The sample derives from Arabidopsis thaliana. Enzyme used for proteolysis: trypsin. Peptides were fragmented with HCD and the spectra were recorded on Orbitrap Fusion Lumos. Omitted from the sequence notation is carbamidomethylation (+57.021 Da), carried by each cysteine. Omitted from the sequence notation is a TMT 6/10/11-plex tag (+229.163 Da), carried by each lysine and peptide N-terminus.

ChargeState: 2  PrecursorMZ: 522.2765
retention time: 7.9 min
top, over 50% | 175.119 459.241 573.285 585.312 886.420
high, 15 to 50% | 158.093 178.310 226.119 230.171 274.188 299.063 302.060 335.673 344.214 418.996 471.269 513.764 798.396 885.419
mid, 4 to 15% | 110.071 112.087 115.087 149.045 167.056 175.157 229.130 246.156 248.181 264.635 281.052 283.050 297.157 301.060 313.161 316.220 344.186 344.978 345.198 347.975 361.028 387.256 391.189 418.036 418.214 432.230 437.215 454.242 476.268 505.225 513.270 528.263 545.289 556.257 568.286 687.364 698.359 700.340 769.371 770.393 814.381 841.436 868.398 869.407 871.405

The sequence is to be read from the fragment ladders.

Neutral mass 1042.538 Da (precursor m/z 522.2765, 2+).

The y ions, taken from the C-terminus, build up from water plus a proton (19.018):
y1 175.119: +156.101 = R
y2 246.156: +71.037 = A
y4 471.269: +225.113 = tentatively P + Q, order unknown
y5 585.312: +114.043 = N
y6 700.340: +115.028 = D
Interval from the last y ion to the full peptide (MH+): 343.21 = N with the terminal +229.16

b ions in order from the N-terminus, measured from a proton (1.007):
b1 344.214: +343.207 = N with the terminal +229.16
b2 459.241: +115.027 = D
b3 573.285: +114.044 = N
b5 798.396: +225.111 = tentatively P + Q, order unknown
Step from the final b ion to the whole peptide (MH+ - H2O): 227.14 = tentatively A + R, or L/I + N, or Q + V, order unknown

From these steps alone: NDN<225.111>AR.

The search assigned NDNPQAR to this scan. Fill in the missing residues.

225.111: PQ, 225.111 by calculation
Total: 1042.536 Da calculated, 1042.538 Da from the precursor.

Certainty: 0.99
What each peak is: y5 585.31 | b3 573.29 | b2 459.24 | y1 175.12 | tag ion 230.17 | b5 798.40 | y4 471.27 | int. PQ 226.12 | precursor-NH3^2 513.76 | y1-NH3 158.09 | b1 344.21 | y5-NH3 568.29 | y4-NH3 454.24 | y6 700.34 | y2-NH3 229.13 | precursor-H2O^2 513.27 | imm. R-NH3 112.09 | int. PQA 297.16 | y2 246.16 | a3 545.29 | b3-NH3 556.26 | a1 316.22